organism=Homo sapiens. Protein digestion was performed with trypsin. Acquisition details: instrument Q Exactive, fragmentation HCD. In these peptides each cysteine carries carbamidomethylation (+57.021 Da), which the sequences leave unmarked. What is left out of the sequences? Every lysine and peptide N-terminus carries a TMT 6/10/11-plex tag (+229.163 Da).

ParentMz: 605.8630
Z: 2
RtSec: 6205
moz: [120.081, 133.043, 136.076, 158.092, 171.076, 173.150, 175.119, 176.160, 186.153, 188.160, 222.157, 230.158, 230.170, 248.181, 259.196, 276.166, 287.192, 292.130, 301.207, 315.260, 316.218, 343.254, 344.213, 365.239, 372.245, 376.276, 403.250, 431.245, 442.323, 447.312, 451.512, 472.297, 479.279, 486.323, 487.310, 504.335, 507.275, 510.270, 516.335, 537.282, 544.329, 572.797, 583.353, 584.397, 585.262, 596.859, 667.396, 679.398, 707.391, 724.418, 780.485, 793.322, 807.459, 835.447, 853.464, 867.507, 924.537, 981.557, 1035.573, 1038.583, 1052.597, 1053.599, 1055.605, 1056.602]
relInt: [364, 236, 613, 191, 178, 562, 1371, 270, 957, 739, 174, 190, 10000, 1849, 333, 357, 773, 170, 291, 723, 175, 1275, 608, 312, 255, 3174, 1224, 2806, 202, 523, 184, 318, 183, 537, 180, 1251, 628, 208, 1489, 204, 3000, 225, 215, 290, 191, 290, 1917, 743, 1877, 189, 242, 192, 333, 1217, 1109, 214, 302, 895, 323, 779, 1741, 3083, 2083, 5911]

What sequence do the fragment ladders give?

For the precursor at m/z 605.8630 in charge state 2+, the neutral mass is 1209.711 Da.

y ions, from the C-terminus, starting at water plus a proton (19.018):
y1 376.276: +357.258 = K(+229.16)
y2 504.335: +128.059 = Q
y3 667.396: +163.061 = Y
y4 780.485: +113.089 = L/I
y5 867.507: +87.022 = S
y6 924.537: +57.030 = G
Gap from the last y ion to MH+: 286.18 = G with the terminal +229.16

Reading from the N-terminal end, the b series starts at a proton (1.007):
b1 287.192: +286.185 = G with the terminal +229.16
b2 344.213: +57.021 = G
b3 431.245: +87.032 = S
b4 544.329: +113.084 = L/I
b5 707.391: +163.062 = Y
b6 835.447: +128.056 = Q
From the last b ion to the whole peptide (MH+, less water): 357.26 = K(+229.16)

Match: GGSIYQK, calculated mass 1209.712 Da. The steps do not tell L from I, so the letters chosen there are not shown by the ladders.

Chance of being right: 0.99
Fragment matches: {"immonium Y": 136.076, "whole tag": 230.170, "a1": 259.196, "b1": 287.192, "a2": 316.218, "b2": 344.213, "y1": 376.276, "a3": 403.250, "b3": 431.245, "y2-18": 486.323, "y2-17": 487.310, "y2": 504.335, "a4": 516.335, "b4": 544.329, "precursor-18(2+)": 596.859, "y3": 667.396, "a5": 679.398, "b5": 707.391, "y4": 780.485, "a6": 807.459, "b6": 835.447, "y5": 867.507, "y6": 924.537}